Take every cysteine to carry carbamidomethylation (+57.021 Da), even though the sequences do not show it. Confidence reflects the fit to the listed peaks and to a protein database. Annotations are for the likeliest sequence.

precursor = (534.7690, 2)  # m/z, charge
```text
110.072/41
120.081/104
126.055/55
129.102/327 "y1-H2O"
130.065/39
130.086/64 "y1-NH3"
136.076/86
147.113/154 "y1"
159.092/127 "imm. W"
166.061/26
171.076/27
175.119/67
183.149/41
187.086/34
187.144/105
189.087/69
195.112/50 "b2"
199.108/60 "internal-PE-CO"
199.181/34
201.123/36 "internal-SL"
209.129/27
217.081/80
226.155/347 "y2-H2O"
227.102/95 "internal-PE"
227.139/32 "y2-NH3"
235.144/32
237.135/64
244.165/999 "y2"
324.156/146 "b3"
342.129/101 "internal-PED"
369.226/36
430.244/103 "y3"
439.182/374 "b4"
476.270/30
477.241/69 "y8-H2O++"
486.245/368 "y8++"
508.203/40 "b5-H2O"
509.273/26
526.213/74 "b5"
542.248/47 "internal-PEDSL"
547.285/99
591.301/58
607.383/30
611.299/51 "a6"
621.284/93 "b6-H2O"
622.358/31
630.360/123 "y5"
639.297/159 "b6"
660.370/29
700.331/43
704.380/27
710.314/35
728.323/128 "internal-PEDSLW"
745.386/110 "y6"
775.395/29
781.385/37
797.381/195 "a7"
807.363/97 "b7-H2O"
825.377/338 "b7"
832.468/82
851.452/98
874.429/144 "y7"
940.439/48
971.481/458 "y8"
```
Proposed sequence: PPEDSLWPK (firm)
Modifications: none
Calculated monoisotopic mass: 1067.5288 Da
Matched intensity: 77%
From protein: Exostosin-2 (EXT2, Q93063)
Measured neutral mass: 1067.523 Da

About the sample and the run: The biological source of the sample is Homo sapiens. Fragmentation was done with HCD.